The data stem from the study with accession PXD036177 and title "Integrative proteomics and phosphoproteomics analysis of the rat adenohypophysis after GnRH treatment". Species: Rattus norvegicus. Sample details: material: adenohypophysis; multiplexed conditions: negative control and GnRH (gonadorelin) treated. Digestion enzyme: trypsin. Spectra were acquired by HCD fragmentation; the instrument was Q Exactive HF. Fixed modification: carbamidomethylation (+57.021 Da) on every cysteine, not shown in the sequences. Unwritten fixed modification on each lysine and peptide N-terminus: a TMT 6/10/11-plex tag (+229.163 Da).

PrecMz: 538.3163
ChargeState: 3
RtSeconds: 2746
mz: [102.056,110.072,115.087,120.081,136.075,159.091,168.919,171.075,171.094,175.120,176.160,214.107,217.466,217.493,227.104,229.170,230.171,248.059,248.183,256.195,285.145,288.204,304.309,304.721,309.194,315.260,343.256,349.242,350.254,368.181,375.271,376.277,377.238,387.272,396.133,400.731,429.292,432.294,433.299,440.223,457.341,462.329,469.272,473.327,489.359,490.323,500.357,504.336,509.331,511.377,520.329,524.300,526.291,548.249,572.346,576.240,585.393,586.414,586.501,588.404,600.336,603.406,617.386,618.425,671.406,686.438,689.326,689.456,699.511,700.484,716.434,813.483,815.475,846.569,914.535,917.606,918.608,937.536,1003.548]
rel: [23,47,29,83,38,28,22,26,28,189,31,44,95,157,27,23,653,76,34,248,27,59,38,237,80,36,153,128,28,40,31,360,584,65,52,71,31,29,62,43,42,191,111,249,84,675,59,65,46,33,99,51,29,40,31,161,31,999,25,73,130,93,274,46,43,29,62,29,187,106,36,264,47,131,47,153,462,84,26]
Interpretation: IPCVTPETVVIR
Match probability: 0.90
Calculated mass: 1611.9221 Da
Backbone bonds with an ion: 8 of 11
Observed mass: 1611.927 Da
What each peak is: 175.120 [y1 +R], 288.204 [y2 +I], 387.272 [y3 +V], 716.434 [y6 +ETV], 813.483 [y7 +P], 914.535 [y8 +T], 343.256 [b1 +I], 600.336 [b3 +PC], 315.260 [a1], 572.346 [a3], 102.056 [immonium E], 230.171 [cleaved tag]